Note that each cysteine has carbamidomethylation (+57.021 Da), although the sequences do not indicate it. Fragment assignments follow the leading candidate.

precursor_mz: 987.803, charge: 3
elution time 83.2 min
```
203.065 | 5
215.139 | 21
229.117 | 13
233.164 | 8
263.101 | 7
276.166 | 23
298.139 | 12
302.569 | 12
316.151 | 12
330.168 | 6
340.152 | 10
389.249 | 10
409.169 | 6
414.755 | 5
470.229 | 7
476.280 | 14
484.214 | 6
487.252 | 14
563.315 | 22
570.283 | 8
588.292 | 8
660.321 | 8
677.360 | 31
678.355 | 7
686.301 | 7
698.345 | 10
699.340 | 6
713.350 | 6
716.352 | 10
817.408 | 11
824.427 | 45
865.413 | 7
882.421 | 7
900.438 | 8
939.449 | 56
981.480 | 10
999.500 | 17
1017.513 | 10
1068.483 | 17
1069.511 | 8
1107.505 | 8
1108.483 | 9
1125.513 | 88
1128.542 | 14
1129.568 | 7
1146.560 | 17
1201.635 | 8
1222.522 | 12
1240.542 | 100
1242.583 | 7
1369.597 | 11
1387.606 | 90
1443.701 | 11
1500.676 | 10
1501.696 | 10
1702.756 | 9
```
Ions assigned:
| m/z | ion |
|---|---|
| 203.065 | DS internal |
| 215.139 | b2 |
| 229.117 | VE internal |
| 263.101 | FD internal |
| 276.166 | y2 |
| 298.139 | IDS-H2O internal |
| 316.151 | IDS internal |
| 389.249 | y3 |
| 470.229 | y8 2+ |
| 476.280 | y4 |
| 487.252 | b5 |
| 563.315 | y5 |
| 570.283 | b6-H2O |
| 588.292 | b6 |
| 660.321 | y6-NH3 |
| 677.360 | y6 |
| 698.345 | b7-H2O |
| 699.340 | b7-NH3 |
| 716.352 | b7 |
| 817.408 | b8 |
| 824.427 | y7 |
| 900.438 | b9-H2O |
| 939.449 | y8 |
| 999.500 | b10-H2O |
| 1017.513 | b10 |
| 1068.483 | y9 |
| 1107.505 | y10-H2O |
| 1108.483 | y10-NH3 |
| 1125.513 | y10 |
| 1128.542 | b11-H2O |
| 1146.560 | b11 |
| 1222.522 | y11-H2O |
| 1240.542 | y11 |
| 1369.597 | y12-H2O |
| 1387.606 | y12 |
| 1443.701 | b14-H2O |
| 1500.676 | y13 |
| 1702.756 | y15 |
Peptide matches:
#1 TLSNATQTTVEIDSLFDGEDFNSSITR 99%
Elemental formula: C125H197N33O50
Calculated monoisotopic mass: 2960.3887 Da
Cleavages seen: 20 of 26
Protein match: Endoplasmic reticulum chaperone BIP (ASPBRDRAFT_42852, A0A1L9UIM5)
Taxon: Aspergillus brasiliensis
Order not shown by the fragments: T1-L2, S3-A5, T9-V10, D13-S14, T26-R27

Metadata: organism=Aspergillus brasiliensis CBS 101740. Conditions of this sample: strain: CBS 101740; material: conidia; treatment: untreated control; dose: 0 J/cm2. Cleavage enzyme: trypsin. Recorded on Q Exactive HF.